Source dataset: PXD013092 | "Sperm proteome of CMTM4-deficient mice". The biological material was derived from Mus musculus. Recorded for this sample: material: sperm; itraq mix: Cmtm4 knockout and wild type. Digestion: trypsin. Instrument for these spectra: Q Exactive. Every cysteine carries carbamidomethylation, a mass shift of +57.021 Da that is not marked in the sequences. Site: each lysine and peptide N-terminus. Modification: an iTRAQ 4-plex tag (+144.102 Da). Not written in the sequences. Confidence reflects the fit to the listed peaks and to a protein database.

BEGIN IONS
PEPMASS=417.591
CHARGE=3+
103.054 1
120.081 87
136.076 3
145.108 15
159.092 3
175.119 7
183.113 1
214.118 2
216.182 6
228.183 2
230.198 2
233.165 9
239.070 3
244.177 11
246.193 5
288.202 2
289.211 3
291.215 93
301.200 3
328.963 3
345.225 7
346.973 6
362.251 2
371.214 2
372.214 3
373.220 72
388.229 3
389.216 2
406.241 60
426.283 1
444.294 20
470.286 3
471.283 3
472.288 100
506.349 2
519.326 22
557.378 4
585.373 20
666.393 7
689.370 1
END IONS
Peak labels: 291.215 y1 +K, 406.241 y2 +D, 519.326 y3 +I, 666.393 y4 +F, 244.177 b1 +V, 373.220 b2 +E, 472.288 b3 +V, 585.373 b4 +I, 388.229 y2-H2O, 389.216 y2-NH3, 216.182 a1, 345.225 a2, 444.294 a3, 557.378 a4, 120.081 imm F, 145.108 whole tag
Hits: {"VEVIFIDK": "very strong, 99%"}
Calculated monoisotopic mass: 1249.7526 Da
Protein match: Fibrous sheath CABYR-binding protein (Fscb, A1EGX6)
Location: 110-117
Organism: Mus musculus
Observed mass: 1249.751 Da
Order not fixed by the main ion series: none